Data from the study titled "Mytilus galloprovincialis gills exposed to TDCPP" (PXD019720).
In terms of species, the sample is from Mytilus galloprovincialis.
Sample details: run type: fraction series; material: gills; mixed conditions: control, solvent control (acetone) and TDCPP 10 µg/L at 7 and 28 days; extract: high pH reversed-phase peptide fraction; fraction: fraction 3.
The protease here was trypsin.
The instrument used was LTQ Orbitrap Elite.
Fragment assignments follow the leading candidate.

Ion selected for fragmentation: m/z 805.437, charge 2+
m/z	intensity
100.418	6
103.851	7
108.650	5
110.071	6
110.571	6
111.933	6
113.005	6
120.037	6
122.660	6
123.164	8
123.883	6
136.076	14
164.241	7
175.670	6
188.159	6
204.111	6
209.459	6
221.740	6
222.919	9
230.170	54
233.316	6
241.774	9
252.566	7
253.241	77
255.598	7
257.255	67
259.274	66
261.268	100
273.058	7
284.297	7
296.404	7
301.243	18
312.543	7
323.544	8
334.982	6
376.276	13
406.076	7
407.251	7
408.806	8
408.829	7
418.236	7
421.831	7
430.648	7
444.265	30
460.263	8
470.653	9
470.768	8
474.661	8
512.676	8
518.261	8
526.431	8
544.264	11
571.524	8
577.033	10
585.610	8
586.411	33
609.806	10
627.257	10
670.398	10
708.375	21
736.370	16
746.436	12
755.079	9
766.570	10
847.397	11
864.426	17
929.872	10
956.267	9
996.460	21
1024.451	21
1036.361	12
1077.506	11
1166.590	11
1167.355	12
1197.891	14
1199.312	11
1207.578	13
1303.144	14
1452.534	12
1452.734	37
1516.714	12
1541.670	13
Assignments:
  376.276 y1 +K(tmt)
  586.411 y3 +PI
  746.436 y4 +C(cam)
  1166.590 y7 +YEQ
  444.265 b2 +(tmt)-VD
  736.370 b4 +YE
  864.426 b5 +Q
  1024.451 b6 +C(cam)
  847.397 b5-NH3
  301.243 a1
  708.375 a4
  996.460 a6
  136.076 imm Y
  230.170 intact tag
Candidate peptides:
#1 (tmt)-VDYEQC(cam)PIK(tmt), firm, 99%
Elemental formula: C66[13C]8H118N14[15N]2O21S
Monoisotopic mass: 1608.8587 Da
Intensity explained: 25%
Backbone bonds with an ion: 5 of 8
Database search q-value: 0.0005
Measured neutral mass: 1608.859 Da